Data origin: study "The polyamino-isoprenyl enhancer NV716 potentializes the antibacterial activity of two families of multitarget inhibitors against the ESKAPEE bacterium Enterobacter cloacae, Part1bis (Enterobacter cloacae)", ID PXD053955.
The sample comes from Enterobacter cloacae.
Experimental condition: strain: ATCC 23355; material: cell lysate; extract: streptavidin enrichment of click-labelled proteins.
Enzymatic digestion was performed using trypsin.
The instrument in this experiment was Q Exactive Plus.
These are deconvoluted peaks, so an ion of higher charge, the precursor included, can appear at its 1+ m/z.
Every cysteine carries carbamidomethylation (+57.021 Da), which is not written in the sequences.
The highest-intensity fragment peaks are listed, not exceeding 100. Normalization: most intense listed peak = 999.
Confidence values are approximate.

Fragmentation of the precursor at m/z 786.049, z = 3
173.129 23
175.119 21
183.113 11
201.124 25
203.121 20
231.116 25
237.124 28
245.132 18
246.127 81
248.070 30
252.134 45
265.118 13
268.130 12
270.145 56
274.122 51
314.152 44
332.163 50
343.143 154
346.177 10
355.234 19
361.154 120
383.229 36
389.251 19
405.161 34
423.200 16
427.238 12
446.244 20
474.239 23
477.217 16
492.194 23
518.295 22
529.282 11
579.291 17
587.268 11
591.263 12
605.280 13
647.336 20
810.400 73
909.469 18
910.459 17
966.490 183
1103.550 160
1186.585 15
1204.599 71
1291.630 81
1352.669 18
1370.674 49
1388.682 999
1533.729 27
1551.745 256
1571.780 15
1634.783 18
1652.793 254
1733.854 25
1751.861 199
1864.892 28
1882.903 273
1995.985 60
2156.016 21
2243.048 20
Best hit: LSCIMVTYPSTHGVYEETIR (confidence 0.99)
Calculated mass: 2355.1239 Da; Explained intensity: 93%; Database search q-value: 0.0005; Species: Enterobacter cloacae; Residues the ladder does not order: T18-I19
Assignments: {"a2": 173.129, "y1": 175.119, "b2-H2O": 183.113, "b2": 201.124, "internal MV-CO": 203.121, "internal MV": 231.116, "internal TY-CO": 237.124, "internal IM": 245.132, "internal CI-CO": 246.127, "internal SC": 248.070, "internal TY": 265.118, "internal CI": 274.122, "internal MVT-H2O": 314.152, "internal MVT": 332.163, "b3-H2O": 343.143, "b3": 361.154, "y3": 389.251, "internal CIM": 405.161, "internal PSTH": 423.200, "a4": 446.244, "b4": 474.239, "internal SCIM": 492.194, "y4": 518.295, "internal PSTHGV": 579.291, "b5-H2O": 587.268, "b5": 605.280, "y5": 647.336, "y6": 810.400, "y7": 909.469, "y8": 966.490, "y9": 1103.550, "y10-H2O": 1186.585, "y10": 1204.599, "y11": 1291.630, "y12-H2O": 1370.674, "y12": 1388.682, "y13-H2O": 1533.729, "y13": 1551.745, "y14-H2O": 1634.783, "y14": 1652.793, "y15-H2O": 1733.854, "y15": 1751.861, "y16-H2O": 1864.892, "y16": 1882.903, "y17": 1995.985, "y18": 2156.016, "y19": 2243.048}